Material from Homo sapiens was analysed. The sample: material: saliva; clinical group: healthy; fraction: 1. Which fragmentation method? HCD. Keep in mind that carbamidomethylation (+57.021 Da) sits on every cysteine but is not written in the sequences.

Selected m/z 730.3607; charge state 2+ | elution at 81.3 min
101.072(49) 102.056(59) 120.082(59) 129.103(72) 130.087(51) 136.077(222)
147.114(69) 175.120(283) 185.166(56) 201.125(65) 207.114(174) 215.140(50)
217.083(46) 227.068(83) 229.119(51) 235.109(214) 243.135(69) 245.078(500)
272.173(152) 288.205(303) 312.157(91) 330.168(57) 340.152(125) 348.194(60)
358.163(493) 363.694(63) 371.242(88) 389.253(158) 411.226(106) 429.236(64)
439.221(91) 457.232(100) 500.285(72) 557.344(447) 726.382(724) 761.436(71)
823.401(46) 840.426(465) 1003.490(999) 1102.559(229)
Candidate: EDLVYNPEQ(deam)VPR, 0.99
Modifications: deamidation on Q9; Calculated mass: 1458.6991 Da; Backbone bonds with an ion: 9 of 11; Source protein: Alpha-2-macroglobulin-like protein 1 (A2ML1, A8K2U0); Location: 422-433; Neutral mass: 1458.707 Da; Order not shown by the fragments: E1-D2, P7-E8
Peak labels: 175.120 [y1] | 272.173 [y2] | 371.242 [y3] | 500.285 [y4] | 726.382 [y6] | 363.694 [y6 2+] | 840.426 [y7] | 1003.490 [y8] | 1102.559 [y9] | 245.078 [b2] | 358.163 [b3] | 457.232 [b4] | 823.401 [y7-NH3] | 227.068 [b2-H2O] | 340.152 [b3-H2O] | 439.221 [b4-H2O] | 102.056 [a1] | 217.083 [a2] | 330.168 [a3] | 429.236 [a4] | 201.125 [internal-DL-CO] | 229.119 [internal-DL] | 136.077 [Imm-Y]